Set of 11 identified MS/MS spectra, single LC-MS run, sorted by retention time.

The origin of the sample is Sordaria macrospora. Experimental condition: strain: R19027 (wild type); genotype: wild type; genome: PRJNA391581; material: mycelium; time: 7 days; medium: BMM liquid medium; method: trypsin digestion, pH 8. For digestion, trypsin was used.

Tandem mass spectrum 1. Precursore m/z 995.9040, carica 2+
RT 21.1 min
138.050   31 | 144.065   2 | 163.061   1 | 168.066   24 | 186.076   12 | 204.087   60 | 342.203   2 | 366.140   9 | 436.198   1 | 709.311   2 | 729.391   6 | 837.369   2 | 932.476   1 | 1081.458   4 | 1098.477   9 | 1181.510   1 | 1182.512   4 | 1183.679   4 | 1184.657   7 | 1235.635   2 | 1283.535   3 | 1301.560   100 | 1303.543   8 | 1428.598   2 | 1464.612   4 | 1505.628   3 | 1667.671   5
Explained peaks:
144.065,HexNAc fragment oxonium
168.066,HexNAc-2H2O oxonium
186.076,HexNAc-H2O oxonium
204.087,HexNAc oxonium
366.140,HexHexNAc oxonium
436.198,y3
709.311,y5
837.369,y6
1098.477,Y0
1301.560,Y1
Best match: FN[+892.3172]QSWTC[+57.0215]R
Confidence in the match: 90%
Theoretical neutral mass: 1989.7885 Da | Mass error: +2.5 ppm | Bonds covered: 3 of 7

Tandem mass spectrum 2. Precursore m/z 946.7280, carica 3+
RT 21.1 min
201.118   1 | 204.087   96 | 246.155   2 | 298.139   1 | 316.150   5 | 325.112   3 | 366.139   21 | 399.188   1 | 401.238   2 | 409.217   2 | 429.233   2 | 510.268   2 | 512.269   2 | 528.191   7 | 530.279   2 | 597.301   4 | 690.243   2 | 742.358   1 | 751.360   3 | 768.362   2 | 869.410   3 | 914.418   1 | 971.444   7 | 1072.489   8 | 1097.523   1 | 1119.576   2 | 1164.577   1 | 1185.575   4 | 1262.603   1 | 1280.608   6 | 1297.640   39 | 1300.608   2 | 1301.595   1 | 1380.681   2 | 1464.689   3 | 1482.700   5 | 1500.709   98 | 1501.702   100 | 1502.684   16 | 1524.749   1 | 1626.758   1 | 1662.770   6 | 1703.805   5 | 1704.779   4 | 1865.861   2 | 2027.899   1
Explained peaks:
204.087,HexNAc oxonium
246.155,y2
298.139,b3-H2O
316.150,b3
366.139,HexHexNAc oxonium
401.238,a4
409.217,y3
429.233,b4
510.268,y4
512.269,b5-H2O
528.191,Hex2HexNAc oxonium
530.279,b5
597.301,y5
768.362,y7
869.410,y8
1097.523,y10
1297.640,Y0
1500.709,Y1
1501.702,Y1 M+1
1703.805,Y2
1865.861,Y3
2027.899,Y4
Best match: LSDLTGN[+1540.5285]STYAR
Confidence in the match: 90%
Theoretical neutral mass: 2837.1595 Da | Mass error: +0.9 ppm | Bonds covered: 8 of 11

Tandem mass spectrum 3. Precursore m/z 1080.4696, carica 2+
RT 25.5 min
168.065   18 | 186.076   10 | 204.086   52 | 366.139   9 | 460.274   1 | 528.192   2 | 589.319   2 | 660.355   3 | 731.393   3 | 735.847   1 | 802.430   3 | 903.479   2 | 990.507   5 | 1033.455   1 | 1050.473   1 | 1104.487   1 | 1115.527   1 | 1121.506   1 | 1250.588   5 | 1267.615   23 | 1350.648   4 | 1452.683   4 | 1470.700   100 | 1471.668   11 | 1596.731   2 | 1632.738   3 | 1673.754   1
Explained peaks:
168.065,HexNAc-2H2O oxonium
186.076,HexNAc-H2O oxonium
204.086,HexNAc oxonium
366.139,HexHexNAc oxonium
460.274,y4
528.192,Hex2HexNAc oxonium
589.319,y5
660.355,y6
731.393,y7
735.847,Y1++
802.430,y8
903.479,y9
990.507,y10
1033.455,b10-NH3
1050.473,b10
1104.487,b11-NH3
1121.506,b11
1267.615,Y0
1470.700,Y1
Best match: YN[+892.3172]STAAAEELAK
Confidence in the match: 90%
Theoretical neutral mass: 2158.9264 Da | Mass error: -0.8 ppm | Bonds covered: 9 of 11

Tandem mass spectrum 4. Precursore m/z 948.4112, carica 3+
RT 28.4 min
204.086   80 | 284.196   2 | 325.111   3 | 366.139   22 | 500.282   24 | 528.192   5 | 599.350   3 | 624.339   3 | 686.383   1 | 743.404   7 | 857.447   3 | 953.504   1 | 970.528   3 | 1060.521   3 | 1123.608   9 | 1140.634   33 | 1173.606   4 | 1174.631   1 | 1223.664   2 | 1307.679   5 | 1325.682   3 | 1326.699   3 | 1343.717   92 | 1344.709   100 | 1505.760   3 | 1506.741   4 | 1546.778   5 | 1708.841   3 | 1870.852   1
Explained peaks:
204.086,HexNAc oxonium
284.196,b3
366.139,HexHexNAc oxonium
500.282,y4
528.192,Hex2HexNAc oxonium
599.350,y5
624.339,b7-NH3
686.383,y6
743.404,y7
857.447,y8
953.504,y9-NH3
970.528,y9
1140.634,Y0
1343.717,Y1
1344.709,Y1 M+1
1708.841,Y3
Best match: AVLN[+1702.5813]GSVPVER
Confidence in the match: 90%
Theoretical neutral mass: 2842.2112 Da | Mass error: +0.2 ppm | Bonds covered: 6 of 10

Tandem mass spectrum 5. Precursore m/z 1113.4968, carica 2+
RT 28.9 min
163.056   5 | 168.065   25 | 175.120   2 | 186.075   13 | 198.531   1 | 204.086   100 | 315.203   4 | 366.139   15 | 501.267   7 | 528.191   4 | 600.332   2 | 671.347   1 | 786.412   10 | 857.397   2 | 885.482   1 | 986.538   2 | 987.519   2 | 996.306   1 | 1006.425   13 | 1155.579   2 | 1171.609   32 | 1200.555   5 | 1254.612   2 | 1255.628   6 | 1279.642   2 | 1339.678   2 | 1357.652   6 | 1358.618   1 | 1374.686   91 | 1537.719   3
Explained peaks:
168.065,HexNAc-2H2O oxonium
186.075,HexNAc-H2O oxonium
204.086,HexNAc oxonium
315.203,y3
366.139,HexHexNAc oxonium
501.267,y5
528.191,Hex2HexNAc oxonium
600.332,y6
671.347,b6
786.412,y7
885.482,y8
986.538,y9
1171.609,Y0
1374.686,Y1
Best match: N[+1054.3700]ATVWVGEPAK
Confidence in the match: 90%
Theoretical neutral mass: 2224.9734 Da | Mass error: +2.6 ppm | Bonds covered: 6 of 10

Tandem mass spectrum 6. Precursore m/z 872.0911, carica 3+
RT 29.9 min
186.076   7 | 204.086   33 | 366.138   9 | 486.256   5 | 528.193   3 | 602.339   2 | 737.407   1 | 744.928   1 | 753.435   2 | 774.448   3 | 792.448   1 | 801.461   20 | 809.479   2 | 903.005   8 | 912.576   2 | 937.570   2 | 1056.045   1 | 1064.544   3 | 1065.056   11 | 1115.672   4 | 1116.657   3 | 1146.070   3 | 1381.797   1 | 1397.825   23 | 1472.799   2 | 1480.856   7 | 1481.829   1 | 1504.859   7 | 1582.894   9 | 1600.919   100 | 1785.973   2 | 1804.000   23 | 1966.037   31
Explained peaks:
186.076,HexNAc-H2O oxonium
204.086,HexNAc oxonium
366.138,HexHexNAc oxonium
486.256,b4
528.193,Hex2HexNAc oxonium
792.448,b7-NH3
809.479,b7
912.576,y8
937.570,b8
1064.544,Y4++
1397.825,Y0
1600.919,Y1
1804.000,Y2
1966.037,Y3
Best match: KDLEPLLKN[+1216.4229]LSK
Confidence in the match: 90%
Theoretical neutral mass: 2613.2518 Da | Mass error: -0.1 ppm | Bonds covered: 3 of 11

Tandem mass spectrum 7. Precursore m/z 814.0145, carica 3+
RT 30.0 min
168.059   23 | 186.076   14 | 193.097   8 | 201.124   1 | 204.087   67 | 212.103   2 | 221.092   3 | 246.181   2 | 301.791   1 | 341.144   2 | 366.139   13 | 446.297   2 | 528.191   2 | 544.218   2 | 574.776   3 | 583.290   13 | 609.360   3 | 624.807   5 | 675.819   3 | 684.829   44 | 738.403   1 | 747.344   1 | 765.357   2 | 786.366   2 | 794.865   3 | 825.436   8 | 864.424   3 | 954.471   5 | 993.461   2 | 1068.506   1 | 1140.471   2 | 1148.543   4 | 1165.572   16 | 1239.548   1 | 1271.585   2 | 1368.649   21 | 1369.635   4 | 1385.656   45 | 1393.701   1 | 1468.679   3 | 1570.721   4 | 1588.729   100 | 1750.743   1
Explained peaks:
186.076,HexNAc-H2O oxonium
193.097,a2
201.124,TV internal
204.087,HexNAc oxonium
212.103,PN internal
221.092,b2
246.181,y2
341.144,PNE internal
366.139,HexHexNAc oxonium
446.297,y4
528.191,Hex2HexNAc oxonium
574.776,y10-NH3++
583.290,y10++
609.360,y5
738.403,y6
794.865,Y1++
825.436,y7
954.471,y8
1148.543,y10-NH3
1165.572,y10
1239.548,b11
1385.656,Y0
1588.729,Y1
Best match: GYPN[+1054.3700]ESEYTVVK
Confidence in the match: 90%
Theoretical neutral mass: 2439.0211 Da | Mass error: +0.2 ppm | Bonds covered: 8 of 11

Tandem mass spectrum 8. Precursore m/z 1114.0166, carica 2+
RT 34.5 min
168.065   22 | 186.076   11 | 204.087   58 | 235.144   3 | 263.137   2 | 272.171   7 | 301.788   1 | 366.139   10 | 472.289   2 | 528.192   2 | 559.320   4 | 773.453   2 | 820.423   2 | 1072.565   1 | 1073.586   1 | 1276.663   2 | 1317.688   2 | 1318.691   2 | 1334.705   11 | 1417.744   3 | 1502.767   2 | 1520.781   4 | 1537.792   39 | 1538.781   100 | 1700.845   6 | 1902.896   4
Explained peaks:
168.065,HexNAc-2H2O oxonium
186.076,HexNAc-H2O oxonium
204.087,HexNAc oxonium
235.144,a2
263.137,b2
272.171,y2
366.139,HexHexNAc oxonium
472.289,y4
528.192,Hex2HexNAc oxonium
559.320,y5
773.453,y7
1072.565,y10
1334.705,Y0
1537.792,Y1
1902.896,Y3
Best match: YVAN[+892.3172]NTLSSIPR
Confidence in the match: 90%
Theoretical neutral mass: 2226.0162 Da | Mass error: +1.1 ppm | Bonds covered: 5 of 11

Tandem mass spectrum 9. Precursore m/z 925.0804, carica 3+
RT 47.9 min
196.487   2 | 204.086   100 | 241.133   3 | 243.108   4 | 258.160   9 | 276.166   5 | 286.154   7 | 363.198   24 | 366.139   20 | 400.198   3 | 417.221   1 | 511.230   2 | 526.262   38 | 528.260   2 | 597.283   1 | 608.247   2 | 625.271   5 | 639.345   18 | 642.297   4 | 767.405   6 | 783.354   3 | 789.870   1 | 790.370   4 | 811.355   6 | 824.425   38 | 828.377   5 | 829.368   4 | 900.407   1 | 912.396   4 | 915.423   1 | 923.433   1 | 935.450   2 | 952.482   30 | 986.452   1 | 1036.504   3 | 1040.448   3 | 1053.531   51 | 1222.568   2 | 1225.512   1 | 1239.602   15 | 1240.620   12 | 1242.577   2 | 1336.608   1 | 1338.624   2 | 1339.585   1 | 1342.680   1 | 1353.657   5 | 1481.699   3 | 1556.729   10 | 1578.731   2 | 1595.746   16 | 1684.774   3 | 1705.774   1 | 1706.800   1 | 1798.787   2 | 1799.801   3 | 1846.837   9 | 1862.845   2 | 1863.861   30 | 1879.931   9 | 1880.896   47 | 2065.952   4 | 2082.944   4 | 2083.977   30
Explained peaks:
204.086,HexNAc oxonium
243.108,NQ internal
258.160,a2
276.166,y2
286.154,b2
363.198,y3
366.139,HexHexNAc oxonium
400.198,b3
511.230,b4-NH3
526.262,y4
528.260,b4
625.271,b5-NH3
639.345,y5
642.297,b5
767.405,y6
789.870,y13-NH3++
811.355,b6-NH3
824.425,y7
828.377,b6
912.396,b7-NH3
935.450,y8-NH3
952.482,y8
1036.504,y9-NH3
1040.448,b8-NH3
1053.531,y9
1239.602,y10
1338.624,b11-NH3
1353.657,y11
1481.699,y12
1578.731,y13-NH3
1595.746,y13
1706.800,b14
1880.896,Y0
2083.977,Y1
Best match: WVNQN[+892.3172]WTQGQIYSTR
Confidence in the match: 90%
Theoretical neutral mass: 2772.2138 Da | Mass error: +2.0 ppm | Bonds covered: 13 of 14

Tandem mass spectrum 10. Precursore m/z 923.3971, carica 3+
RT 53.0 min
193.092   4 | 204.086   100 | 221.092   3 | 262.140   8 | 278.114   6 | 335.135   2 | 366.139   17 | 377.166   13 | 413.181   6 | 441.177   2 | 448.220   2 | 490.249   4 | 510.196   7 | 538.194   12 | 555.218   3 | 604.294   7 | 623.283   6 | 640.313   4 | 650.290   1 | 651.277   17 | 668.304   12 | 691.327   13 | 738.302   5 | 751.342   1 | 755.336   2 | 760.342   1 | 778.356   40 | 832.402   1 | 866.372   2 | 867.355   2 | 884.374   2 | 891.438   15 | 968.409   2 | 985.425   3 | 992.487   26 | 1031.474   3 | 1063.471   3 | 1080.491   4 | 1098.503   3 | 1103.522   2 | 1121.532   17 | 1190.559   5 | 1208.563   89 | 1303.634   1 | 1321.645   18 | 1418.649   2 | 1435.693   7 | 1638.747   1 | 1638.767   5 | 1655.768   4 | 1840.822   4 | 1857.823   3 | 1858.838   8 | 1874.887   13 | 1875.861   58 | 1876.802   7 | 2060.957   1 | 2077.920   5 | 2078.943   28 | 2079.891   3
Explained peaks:
204.086,HexNAc oxonium
221.092,b2
262.140,y2
278.114,b3
335.135,GYN internal
366.139,HexHexNAc oxonium
377.166,y3
413.181,a4
441.177,b4
448.220,GYNI internal
490.249,y4
538.194,b5-NH3
555.218,b5
604.294,y5
650.290,b6-H2O
651.277,b6-NH3
668.304,b6
691.327,y6
738.302,b7-NH3
755.336,b7
760.342,y7-H2O
778.356,y7
866.372,b8-H2O
867.355,b8-NH3
884.374,b8
891.438,y8
985.425,b9
992.487,y9
1080.491,b10-H2O
1098.503,b10
1103.522,y10-H2O
1121.532,y10
1190.559,y11-H2O
1208.563,y11
1303.634,y12-H2O
1321.645,y12
1418.649,y13-NH3
1435.693,y13
1638.747,y15-NH3
1655.768,y15
1875.861,Y0
2078.943,Y1
Best match: GYGYN[+892.3172]ISETLSSNIDDK
Confidence in the match: 90%
Theoretical neutral mass: 2767.1706 Da | Mass error: -0.4 ppm | Bonds covered: 14 of 16

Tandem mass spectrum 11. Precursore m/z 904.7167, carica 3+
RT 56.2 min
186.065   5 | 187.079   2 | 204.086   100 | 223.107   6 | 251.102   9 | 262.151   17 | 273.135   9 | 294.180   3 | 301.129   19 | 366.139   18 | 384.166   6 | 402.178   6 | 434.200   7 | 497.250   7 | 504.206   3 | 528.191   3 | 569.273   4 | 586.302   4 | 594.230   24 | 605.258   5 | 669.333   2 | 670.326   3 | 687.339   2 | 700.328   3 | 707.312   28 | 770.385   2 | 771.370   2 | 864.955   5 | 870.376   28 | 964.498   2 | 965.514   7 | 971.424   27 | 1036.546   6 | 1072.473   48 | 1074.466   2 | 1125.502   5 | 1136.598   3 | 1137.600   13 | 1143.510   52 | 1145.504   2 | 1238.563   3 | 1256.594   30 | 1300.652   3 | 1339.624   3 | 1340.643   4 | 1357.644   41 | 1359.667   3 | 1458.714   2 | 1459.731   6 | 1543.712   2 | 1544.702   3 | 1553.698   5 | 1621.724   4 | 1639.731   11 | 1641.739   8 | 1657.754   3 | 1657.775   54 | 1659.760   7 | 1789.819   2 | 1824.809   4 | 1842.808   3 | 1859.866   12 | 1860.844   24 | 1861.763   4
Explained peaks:
204.086,HexNAc oxonium
262.151,y2
273.135,a2
301.129,b2
366.139,HexHexNAc oxonium
384.166,b3-H2O
402.178,b3
434.200,y4
497.250,b4-H2O
528.191,Hex2HexNAc oxonium
569.273,b5-NH3
586.302,b5
594.230,y5
669.333,b6-H2O
670.326,b6-NH3
687.339,b6
707.312,y6
770.385,b7-H2O
771.370,b7-NH3
870.376,y7
971.424,y8
1072.473,y9
1125.502,y10-H2O
1143.510,y10
1256.594,y11
1339.624,y12-H2O
1357.644,y12
1543.712,y13
1657.754,Y0
1860.844,Y1
Best match: N[+1054.3700]WTLATTYIC[+57.0215]GDSR
Confidence in the match: 90%
Theoretical neutral mass: 2711.1266 Da | Mass error: +0.6 ppm | Bonds covered: 11 of 13